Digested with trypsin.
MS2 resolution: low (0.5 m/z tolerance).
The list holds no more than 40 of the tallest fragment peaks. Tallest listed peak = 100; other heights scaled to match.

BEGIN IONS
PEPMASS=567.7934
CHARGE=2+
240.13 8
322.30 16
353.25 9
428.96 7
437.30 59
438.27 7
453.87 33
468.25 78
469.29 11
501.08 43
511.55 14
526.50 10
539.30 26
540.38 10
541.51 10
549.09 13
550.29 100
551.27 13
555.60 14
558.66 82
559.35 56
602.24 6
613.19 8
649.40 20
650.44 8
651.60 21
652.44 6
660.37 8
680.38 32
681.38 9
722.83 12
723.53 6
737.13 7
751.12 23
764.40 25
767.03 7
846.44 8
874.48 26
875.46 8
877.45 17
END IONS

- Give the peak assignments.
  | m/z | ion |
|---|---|
| 322.30 | y2 |
| 437.30 | y3 |
| 550.29 | y4 |
| 649.40 | y5 |
| 764.40 | y6 |
| 877.45 | y7 |
| 240.13 | b2-H2O |
| 353.25 | b3-H2O |
| 468.25 | b4-H2O |
| 680.38 | b6-H2O |
| 558.66 | prec-H2O 2+ |
| 438.27 | y3 isotope |
| 469.29 | b4-H2O isotope |
| 551.27 | y4 isotope |
| 650.44 | y5 isotope |

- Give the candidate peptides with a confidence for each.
  EQLDVIDFR, confident, 99%

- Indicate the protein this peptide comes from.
  Kinesin-like protein 6 (A0A8W8N6P7), residues 701 to 709; it is shared, with other genes numbering 1.

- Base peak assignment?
  Ion: y4. m/z: 550.29. Corresponds to the last 4 residues (IDFR), charge 1+.

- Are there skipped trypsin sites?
  No missed sites.